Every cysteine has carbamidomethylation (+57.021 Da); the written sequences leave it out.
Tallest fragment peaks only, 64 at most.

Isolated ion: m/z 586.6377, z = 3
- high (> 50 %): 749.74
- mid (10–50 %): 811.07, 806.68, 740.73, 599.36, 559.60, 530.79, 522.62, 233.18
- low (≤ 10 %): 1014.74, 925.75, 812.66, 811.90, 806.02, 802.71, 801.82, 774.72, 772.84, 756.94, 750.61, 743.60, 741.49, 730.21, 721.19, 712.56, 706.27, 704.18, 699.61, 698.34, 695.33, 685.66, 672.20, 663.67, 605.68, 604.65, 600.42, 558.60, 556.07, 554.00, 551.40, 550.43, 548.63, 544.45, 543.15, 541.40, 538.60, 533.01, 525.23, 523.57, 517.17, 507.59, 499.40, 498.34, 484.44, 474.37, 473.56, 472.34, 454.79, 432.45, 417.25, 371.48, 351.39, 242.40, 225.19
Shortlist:
1. M[Oxidation]LGDRPFLNVDISHK | 0.99
Elemental formula: C77H124N22O23S; Error: -1.0 ppm; Bond coverage: 8 of 14; Peptide ends: one end was not made by the enzyme; Stretches of unproven order: R5-N9, I12-H14
Fragment annotation: {"a2": 233.18, "y4": 484.44, "b9++": 530.79, "y5": 599.36, "y5 isotope": 600.42, "y11++": 663.67, "y6": 698.34, "y12++": 721.19, "y13-H2O++": 740.73, "y13++": 749.74, "y14++": 806.02, "b14++": 806.68}

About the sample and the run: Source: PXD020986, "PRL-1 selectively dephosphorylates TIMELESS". The biological material was derived from Drosophila melanogaster. Sample details: strain: S2; material: cells, immunoprecipitated gel band. For digestion, trypsin was used. MS instrument: LTQ Orbitrap Elite | fragmentation: CID. Low-resolution MS/MS; allow 0.5 m/z on fragment masses.